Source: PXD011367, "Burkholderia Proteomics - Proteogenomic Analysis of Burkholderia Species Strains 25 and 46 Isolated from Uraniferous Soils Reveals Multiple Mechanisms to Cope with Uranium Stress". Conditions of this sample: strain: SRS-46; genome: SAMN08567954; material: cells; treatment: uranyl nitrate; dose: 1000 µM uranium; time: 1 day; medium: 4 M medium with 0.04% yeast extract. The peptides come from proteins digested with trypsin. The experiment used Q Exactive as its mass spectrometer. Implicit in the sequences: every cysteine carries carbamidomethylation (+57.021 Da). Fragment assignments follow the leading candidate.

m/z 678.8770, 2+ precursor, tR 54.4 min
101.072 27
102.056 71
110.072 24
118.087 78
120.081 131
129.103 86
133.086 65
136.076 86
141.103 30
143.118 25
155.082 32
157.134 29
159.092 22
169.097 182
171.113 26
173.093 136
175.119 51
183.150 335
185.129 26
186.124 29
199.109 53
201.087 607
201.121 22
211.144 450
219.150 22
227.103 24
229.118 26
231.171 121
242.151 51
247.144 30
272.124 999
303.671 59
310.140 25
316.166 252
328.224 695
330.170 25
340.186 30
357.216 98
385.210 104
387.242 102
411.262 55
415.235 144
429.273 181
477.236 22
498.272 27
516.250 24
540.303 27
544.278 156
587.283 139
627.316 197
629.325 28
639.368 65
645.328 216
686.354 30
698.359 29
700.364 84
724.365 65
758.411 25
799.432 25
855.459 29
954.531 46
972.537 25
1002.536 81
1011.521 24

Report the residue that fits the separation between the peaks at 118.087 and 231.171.
The gap is 113.084, which matches leucine or isoleucine (L/I), residue mass 113.084.

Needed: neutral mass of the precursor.
1355.739 Da, obtained as 2 × (m/z − 1.00728).

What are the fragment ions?
118.087 (y1); 231.171 (y2); 328.224 (y3); 429.273 (y4); 972.537 (y9); 201.087 (b2); 272.124 (b3); 385.210 (b4); 700.364 (b7); 799.432 (b8); 411.262 (y4-18); 540.303 (y5-18); 639.368 (y6-18); 954.531 (y9-18); 1011.521 (b10-18); 173.093 (a2); 357.216 (a4); 141.103 (internal PA-28); 157.134 (internal AL-28); 169.097 (internal PA); 171.113 (internal TP-28); 183.150 (internal LP-28); 185.129 (internal AL); 199.109 (internal TP); 211.144 (internal LP); 219.150 (internal FV-28); 229.118 (internal VE); 247.144 (internal FV); 316.166 (internal PAF); 415.235 (internal PAFV); 477.236 (internal FVET); 544.278 (internal PAFVE); 645.328 (internal PAFVET); 102.056 (imm. E); 120.081 (imm. F)

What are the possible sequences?
AEALPAFVETPLV, probability 0.99

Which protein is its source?
GST N-terminal domain-containing protein (DM43_3152, A0AA88Z5N5, Burkholderia cepacia), residues 197 to 209; number of other genes with the same peptide: 2.

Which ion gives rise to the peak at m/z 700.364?
The identity of the m/z 700.364 peak is b7: the first 7 residues (AEALPAF), charge 1+.